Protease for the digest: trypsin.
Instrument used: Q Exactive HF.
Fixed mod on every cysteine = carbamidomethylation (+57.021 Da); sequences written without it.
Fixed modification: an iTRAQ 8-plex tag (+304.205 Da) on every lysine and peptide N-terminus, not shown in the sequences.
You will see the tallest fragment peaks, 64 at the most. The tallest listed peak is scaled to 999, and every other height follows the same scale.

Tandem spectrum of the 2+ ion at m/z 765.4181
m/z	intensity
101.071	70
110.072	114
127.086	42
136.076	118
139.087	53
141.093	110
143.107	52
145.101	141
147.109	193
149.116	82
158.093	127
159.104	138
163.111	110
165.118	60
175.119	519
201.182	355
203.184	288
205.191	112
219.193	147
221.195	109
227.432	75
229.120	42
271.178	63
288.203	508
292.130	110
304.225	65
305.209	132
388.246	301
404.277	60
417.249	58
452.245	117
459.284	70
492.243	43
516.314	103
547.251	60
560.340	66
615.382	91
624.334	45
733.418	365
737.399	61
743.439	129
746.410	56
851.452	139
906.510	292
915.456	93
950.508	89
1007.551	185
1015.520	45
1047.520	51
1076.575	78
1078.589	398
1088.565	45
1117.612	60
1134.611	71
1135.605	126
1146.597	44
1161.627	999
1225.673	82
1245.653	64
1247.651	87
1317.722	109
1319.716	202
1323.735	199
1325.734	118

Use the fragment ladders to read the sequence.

From precursor m/z 765.4181 and charge 2+, the neutral mass comes to 1528.822 Da.

y ladder from the C-terminus, baseline water + proton = 19.018:
y1 175.119: +156.101 = R
y2 288.203: +113.084 = L/I
y3 417.249: +129.046 = E
y4 516.314: +99.065 = V
y5 615.382: +99.068 = V
y6 743.439: +128.057 = Q
y7 906.510: +163.071 = Y
y8 1007.551: +101.041 = T
y9 1078.589: +71.038 = A
The whole peptide (MH+) lies 451.24 above the last y ion, matching M(+15.99) with the terminal +304.21

b series | from N-terminus | start H+ (1.007):
b1 452.245: +451.238 = M(+15.99) with the terminal +304.21
b3 624.334: +172.089 = a gap, perhaps A + T
b5 915.456: +291.122 = a gap, perhaps Q + Y

The peptide comes out as M[Oxidation]ATYQVVELR, calculated mass 1528.823 Da. The steps do not tell L from I, so the letters chosen there are not shown by the ladders.

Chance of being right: 0.99
Interpreted peaks: 101.071 (immonium Q), 136.076 (immonium Y), 158.093 (y1-NH3), 175.119 (y1), 271.178 (y2-NH3), 288.203 (y2), 417.249 (y3), 452.245 (b1), 459.284 (b2-CH4SO), 492.243 (TYQV internal), 516.314 (y4), 615.382 (y5), 624.334 (b3), 733.418 (parent-CH4SO++), 743.439 (y6), 851.452 (b5-CH4SO), 906.510 (y7), 915.456 (b5), 1007.551 (y8), 1078.589 (y9)